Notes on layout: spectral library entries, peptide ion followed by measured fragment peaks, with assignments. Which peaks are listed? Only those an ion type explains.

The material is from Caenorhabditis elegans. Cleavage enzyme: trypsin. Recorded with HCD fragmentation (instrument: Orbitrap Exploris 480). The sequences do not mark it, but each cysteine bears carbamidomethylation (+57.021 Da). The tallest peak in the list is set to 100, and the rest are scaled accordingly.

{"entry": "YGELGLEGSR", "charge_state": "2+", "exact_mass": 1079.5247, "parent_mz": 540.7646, "mzs": [136.075,175.118,193.096,221.091,300.154,319.172,322.139,350.133,448.213,561.298,618.318,731.401,860.445,917.465], "intensities": [100.0,15.8,11.9,43.7,8.0,18.6,7.5,47.3,19.4,15.1,96.9,52.8,17.1,47.4], "annotation": ["immonium Y","y1","a2","b2","internal GEL","y3","a3","b3","y4","y5","y6","y7","y8","y9"]}
How sure: probable

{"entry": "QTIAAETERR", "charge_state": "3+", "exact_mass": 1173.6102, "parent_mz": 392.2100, "mzs": [143.080,157.133,166.113,175.118,185.128,202.117,212.102,213.085,230.112,281.157,326.170,331.219,345.677,381.196,386.205,396.222,397.207,416.715,467.257,473.256,523.779,544.281,596.302,673.322,744.360], "intensities": [2.6,3.1,9.5,11.3,2.6,2.3,7.1,2.7,2.4,12.8,2.2,5.6,5.9,29.7,60.7,2.6,2.1,100.0,2.7,42.8,15.1,4.3,2.1,3.3,3.3], "annotation": ["internal AA","internal IA-CO","y2^2","y1","internal IA","a2","b2-H2O","b2-NH3","b2","y4^2","b3-NH3","y2","y5^2","y6^2","p-H2O^3","b4-H2O","b4-NH3","y7^2","b5-H2O","y8^2","y9^2","y4-NH3","b6-H2O","y5-NH3","y6-NH3"]}
How sure: secure